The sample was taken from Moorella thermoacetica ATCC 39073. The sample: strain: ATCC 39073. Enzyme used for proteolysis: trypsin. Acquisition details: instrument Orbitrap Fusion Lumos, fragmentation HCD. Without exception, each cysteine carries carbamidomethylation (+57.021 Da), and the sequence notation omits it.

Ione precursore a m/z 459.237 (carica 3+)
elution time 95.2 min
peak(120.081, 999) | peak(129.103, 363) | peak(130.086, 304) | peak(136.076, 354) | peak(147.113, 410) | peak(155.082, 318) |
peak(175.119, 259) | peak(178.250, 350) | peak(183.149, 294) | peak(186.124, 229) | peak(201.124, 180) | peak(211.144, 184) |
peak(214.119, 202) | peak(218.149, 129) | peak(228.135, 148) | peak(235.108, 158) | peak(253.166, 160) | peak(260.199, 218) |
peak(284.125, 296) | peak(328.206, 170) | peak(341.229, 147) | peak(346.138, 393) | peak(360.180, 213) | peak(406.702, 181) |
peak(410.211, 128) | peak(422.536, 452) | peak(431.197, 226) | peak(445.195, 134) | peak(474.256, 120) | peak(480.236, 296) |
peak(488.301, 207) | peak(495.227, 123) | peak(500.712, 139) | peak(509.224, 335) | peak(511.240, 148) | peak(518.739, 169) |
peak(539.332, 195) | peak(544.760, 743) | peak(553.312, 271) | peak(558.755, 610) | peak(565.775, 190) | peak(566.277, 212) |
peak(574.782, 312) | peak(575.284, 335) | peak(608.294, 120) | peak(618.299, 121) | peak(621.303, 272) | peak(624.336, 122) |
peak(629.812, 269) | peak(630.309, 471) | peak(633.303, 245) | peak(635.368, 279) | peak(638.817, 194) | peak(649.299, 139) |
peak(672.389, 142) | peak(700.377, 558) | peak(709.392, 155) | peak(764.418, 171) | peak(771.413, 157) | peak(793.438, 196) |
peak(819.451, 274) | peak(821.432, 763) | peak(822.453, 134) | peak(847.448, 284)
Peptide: VQLVGFGTFEIK and a calcium ion in place of two protons (+37.947 Da), position not fixed by the fragments (prob. 30%)
Identified fragments: 120.081 = imm. F, 630.309 = y(11)-NH3++, 147.113 = y(1), 129.103 = y(1)-H2O, 130.086 = y(1)-NH3, 629.812 = y(11)-H2O++, 431.197 = y(7)-H2O++, 260.199 = y(2), 566.277 = y(10)-NH3++, 638.817 = y(11)++, 228.135 = b(2)